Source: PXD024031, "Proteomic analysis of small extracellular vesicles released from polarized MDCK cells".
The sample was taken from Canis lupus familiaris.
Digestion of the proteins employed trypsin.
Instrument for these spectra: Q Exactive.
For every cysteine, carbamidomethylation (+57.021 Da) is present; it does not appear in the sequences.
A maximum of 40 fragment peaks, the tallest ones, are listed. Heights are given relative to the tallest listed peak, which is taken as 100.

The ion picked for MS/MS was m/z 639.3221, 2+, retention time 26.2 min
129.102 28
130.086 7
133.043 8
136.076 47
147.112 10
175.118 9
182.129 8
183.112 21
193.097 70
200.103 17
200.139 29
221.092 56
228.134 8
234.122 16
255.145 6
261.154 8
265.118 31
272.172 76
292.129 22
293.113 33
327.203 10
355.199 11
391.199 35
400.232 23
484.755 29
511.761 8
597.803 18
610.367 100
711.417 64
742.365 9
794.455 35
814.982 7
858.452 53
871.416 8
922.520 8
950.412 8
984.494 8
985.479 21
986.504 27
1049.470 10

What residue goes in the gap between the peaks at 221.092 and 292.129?
Taking the difference yields 71.037, in agreement with alanine (A), residue mass 71.037.

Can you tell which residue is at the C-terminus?
Arginine, i.e. R.

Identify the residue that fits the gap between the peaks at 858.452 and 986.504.
Observed 128.052, residue mass 128.059, matched to glutamine (Q).

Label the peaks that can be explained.
y1+	175.118
y2+	272.172
y3+	400.232
y5+	610.367
y6+	711.417
y7+	858.452
y8+	986.504
b2+	221.092
b3+	292.129
y2-NH3+	255.145
y7-CH4SO+	794.455
y8-H2O++	484.755
a2+	193.097
internal AQ	200.103
Y immonium	136.076

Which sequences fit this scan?
GYAQM[Oxidation]TPIQPR (prob. 99%)

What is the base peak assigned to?
m/z 610.367 is assigned as y5+, that is, the last 5 residues (PIQPR), charge 1+.

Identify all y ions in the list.
y1, y2, y3, y5, y6, y7 and y8.

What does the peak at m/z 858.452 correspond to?
Ion: y7+. m/z: 858.452. Corresponds to the last 7 residues (MTPIQPR), charge 1+.

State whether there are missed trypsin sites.
It has none.